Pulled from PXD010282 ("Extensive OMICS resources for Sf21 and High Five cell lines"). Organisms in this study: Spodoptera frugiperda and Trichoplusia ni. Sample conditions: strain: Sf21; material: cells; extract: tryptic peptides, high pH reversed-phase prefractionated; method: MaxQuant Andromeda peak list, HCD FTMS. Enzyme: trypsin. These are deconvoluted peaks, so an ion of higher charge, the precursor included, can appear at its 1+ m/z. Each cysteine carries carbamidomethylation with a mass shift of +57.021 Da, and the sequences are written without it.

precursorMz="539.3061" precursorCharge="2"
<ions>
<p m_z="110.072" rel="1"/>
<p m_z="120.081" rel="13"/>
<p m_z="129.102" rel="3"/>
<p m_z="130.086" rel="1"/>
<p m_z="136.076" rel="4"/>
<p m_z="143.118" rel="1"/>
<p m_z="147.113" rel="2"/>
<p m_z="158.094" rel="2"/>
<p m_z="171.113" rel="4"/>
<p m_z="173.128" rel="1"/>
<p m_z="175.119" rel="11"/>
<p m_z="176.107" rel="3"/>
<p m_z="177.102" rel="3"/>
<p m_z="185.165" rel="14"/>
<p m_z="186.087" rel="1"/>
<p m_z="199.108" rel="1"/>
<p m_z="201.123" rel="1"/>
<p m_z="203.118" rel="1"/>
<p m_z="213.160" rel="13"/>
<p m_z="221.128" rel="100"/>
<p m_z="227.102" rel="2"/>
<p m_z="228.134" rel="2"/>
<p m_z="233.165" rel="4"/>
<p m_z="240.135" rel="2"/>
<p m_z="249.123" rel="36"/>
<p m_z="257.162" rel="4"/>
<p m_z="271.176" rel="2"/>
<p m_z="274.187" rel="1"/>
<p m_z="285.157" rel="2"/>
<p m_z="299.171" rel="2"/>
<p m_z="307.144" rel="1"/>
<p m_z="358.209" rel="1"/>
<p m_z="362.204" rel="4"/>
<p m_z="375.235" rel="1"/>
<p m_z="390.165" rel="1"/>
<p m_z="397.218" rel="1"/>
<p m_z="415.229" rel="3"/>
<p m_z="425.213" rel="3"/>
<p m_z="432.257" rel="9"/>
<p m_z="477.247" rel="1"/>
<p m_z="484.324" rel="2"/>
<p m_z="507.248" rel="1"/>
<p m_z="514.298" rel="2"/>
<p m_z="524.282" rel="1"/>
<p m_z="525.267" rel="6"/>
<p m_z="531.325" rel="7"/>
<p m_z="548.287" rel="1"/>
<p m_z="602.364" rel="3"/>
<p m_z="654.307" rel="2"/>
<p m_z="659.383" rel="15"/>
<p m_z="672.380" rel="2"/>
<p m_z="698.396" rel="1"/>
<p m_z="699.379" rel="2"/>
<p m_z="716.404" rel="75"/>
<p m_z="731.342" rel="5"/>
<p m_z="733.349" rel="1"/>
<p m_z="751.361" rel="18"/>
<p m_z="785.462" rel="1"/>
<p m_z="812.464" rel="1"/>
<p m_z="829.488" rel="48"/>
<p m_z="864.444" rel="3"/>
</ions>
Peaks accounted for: 175.12: y(1); 274.19: y(2); 375.24: y(3); 432.26: y(4); 531.33: y(5); 602.36: y(6); 659.38: y(7); 716.40: y(8); 829.49: y(9); 249.12: b(2); 362.20: b(3); 158.09: y(1)-17; 257.16: y(2)-17; 358.21: y(3)-17; 415.23: y(4)-17; 514.30: y(5)-17; 698.40: y(8)-18; 699.38: y(8)-17; 812.46: y(9)-17; 221.13: a(2); 143.12: internal-IG-28; 171.11: internal-IG; 173.13: internal-TV-28; 186.09: internal-GGA; 201.12: internal-TV; 228.13: internal-IGG; 285.16: internal-GGAV; 299.17: internal-IGGA; 120.08: F immonium
Ranking:
* TFIGGAVGTVR [0.99]
Modifications: none
Molecular formula: C48H80N14O14
Bond coverage: 9 of 10
Stretches of unproven order: T1-F2